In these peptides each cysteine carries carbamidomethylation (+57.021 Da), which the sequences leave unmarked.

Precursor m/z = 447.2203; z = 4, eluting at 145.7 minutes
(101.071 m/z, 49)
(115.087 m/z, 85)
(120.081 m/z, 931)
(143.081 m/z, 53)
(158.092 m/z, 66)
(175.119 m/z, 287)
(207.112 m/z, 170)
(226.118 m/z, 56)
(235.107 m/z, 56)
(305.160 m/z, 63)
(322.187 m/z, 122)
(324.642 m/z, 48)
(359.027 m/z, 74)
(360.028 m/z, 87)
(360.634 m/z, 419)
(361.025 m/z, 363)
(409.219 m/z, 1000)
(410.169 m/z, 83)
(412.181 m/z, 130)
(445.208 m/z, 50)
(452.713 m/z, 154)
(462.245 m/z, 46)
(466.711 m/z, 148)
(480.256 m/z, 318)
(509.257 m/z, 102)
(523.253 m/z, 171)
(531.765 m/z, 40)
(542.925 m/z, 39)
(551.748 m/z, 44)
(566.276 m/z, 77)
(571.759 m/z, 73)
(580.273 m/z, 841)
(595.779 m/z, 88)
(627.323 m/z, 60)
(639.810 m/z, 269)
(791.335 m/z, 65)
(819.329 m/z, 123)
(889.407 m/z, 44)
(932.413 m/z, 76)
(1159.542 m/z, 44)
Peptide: AAQPQADVLLNFASFR, carrying a calcium ion in place of two protons (+37.947 Da) at an undetermined site
Assignment confidence: high, 90%
Next best: none found
Fragment annotation:
y1	175.12
y2	322.19
y3	409.22
y4	480.26
y5	627.32
b2	143.08
b8	819.33
b9	932.41
b11	1159.54
y1-NH3	158.09
y2-NH3	305.16
y4-H2O	462.25
a2	115.09
a8	791.34
int. SF-CO	207.11
int. QP	226.12
int. SF	235.11
imm. Q	101.07
imm. F	120.08

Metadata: Experimental condition: organism: microbial mat metagenome (Epsilon- and Gammaproteobacteria); material: filamentous microbial biofilm; setting: shallow-water marine gas vent, about 3 m depth; extract: total protein, Laemmli buffer and urea, in-gel trypsin digest; method: label-free nanoLC-MS/MS, C18, Q Exactive HF, data-dependent acquisition. Cleaved with trypsin.